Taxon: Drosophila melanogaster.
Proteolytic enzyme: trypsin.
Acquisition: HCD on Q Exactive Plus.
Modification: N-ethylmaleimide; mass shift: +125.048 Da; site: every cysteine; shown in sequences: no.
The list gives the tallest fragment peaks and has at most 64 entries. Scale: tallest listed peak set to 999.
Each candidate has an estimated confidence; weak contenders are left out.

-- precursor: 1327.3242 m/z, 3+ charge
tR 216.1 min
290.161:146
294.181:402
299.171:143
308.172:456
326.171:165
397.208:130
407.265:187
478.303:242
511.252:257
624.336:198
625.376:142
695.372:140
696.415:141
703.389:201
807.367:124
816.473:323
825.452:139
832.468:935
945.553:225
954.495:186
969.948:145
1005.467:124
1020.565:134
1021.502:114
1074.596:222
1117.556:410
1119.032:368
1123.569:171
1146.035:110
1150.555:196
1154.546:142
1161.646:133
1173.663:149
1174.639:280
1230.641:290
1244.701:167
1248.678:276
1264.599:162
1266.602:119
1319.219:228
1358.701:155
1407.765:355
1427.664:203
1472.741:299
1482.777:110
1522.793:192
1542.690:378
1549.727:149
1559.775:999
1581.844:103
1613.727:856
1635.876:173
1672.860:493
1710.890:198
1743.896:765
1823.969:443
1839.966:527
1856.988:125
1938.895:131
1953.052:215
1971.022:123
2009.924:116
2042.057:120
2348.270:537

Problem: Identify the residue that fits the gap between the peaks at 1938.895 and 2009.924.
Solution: A residue mass of 71.037, that of alanine (A), matches the observed gap of 71.029.

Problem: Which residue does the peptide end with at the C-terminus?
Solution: Lysine, symbol K.

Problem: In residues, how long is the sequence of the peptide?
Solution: Peptide length = 34 residues.

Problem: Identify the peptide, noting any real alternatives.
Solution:
1) VM(ox)DYINRLENYDAPDIANIAISNQLYEEAFAIFK	near certain, 99%

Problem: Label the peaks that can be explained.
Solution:
- 1559.775: y13
- 1613.727: b13
- 1743.896: y15
- 1839.966: y16-17
- 1672.860: y14
- 1117.556: y9
- 294.181: y2
- 1542.690: b12
- 1119.032: b19^2
- 1472.741: y12
- 1230.641: y10
- 511.252: int PDIAN
- 478.303: y4
- 1427.664: b11
- 624.336: int PDIANI
- 1150.555: b9
- 407.265: y3
- 954.495: y8
- 326.171: int PDI
- 1264.599: b10
- 1358.701: y11
- 1549.727: b13-64
- 969.948: b16^2
- 299.171: int IAN
- 1154.546: b20^2
- 625.376: y5
- 825.452: y7
- 1938.895: b16
- 397.208: int APDI
- 1856.988: y16
- 1005.467: b17^2
- 807.367: b13^2
- 1971.022: y17
- 2042.057: y18
- 2009.924: b17
- 1146.035: b20-17^2

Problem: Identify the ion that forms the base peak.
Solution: The ion at m/z 1559.775 is y13, corresponding to the last 13 residues (SNQLYEEAFAIFK), charge 1+.

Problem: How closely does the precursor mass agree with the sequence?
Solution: That is an error of +4.0 ppm, since the calculated m/z is 1327.3189.

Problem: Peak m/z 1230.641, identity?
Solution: It is y10 at m/z 1230.641: the last 10 residues (LYEEAFAIFK), charge 1+.